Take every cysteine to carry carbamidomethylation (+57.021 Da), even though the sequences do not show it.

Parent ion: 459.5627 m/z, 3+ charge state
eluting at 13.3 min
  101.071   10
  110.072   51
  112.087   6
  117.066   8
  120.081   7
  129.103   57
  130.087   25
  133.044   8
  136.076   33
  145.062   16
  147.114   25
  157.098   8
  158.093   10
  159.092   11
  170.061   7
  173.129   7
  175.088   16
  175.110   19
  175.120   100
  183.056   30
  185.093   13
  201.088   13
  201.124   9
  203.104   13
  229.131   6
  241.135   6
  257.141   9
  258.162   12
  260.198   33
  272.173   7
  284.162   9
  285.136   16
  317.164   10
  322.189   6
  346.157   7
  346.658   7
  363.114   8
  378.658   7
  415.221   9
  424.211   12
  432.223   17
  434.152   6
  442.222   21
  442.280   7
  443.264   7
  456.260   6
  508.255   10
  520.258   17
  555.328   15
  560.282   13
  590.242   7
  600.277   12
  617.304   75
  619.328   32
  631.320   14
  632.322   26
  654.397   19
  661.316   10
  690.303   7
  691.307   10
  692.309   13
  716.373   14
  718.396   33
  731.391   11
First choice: VKW(+15.99)CAVGQQER
Confidence in the match: likely, 70%
Neutral mass: 1375.666 Da
Peaks accounted for:
  101.071   10 imm Q
  110.072   51 none
  112.087   6 imm R-NH3
  117.066   8 none
  120.081   7 none
  129.103   57 none
  130.087   25 none
  133.044   8 imm C(cam)
  136.076   33 none
  145.062   16 none
  147.114   25 none
  157.098   8 none
  158.093   10 y1-NH3
  159.092   11 imm W
  170.061   7 none
  173.129   7 none
  175.088   16 none
  175.110   19 none
  175.120   100 y1
  183.056   30 none
  185.093   13 none
  201.088   13 none
  201.124   9 none
  203.104   13 none
  229.131   6 none
  241.135   6 none
  257.141   9 none
  258.162   12 none
  260.198   33 none
  272.173   7 none
  284.162   9 none
  285.136   16 none
  317.164   10 none
  322.189   6 none
  346.157   7 none
  346.658   7 none
  363.114   8 none
  378.658   7 none
  415.221   9 none
  424.211   12 none
  432.223   17 y3
  434.152   6 int(W(+15.99)CA)
  442.222   21 none
  442.280   7 none
  443.264   7 none
  456.260   6 none
  508.255   10 none
  520.258   17 none
  555.328   15 none
  560.282   13 y4
  590.242   7 none
  600.277   12 y5-NH3
  617.304   75 y5
  619.328   32 none
  631.320   14 none
  632.322   26 none
  654.397   19 none
  661.316   10 b5
  690.303   7 none
  691.307   10 none
  692.309   13 none
  716.373   14 y6
  718.396   33 none
  731.391   11 none

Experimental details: The origin of the sample is Mus musculus. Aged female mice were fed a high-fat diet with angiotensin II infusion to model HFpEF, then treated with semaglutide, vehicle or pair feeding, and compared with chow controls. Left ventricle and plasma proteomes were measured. Recorded for this sample: material: blood plasma. Enzyme: trypsin. The fragments were produced by HCD.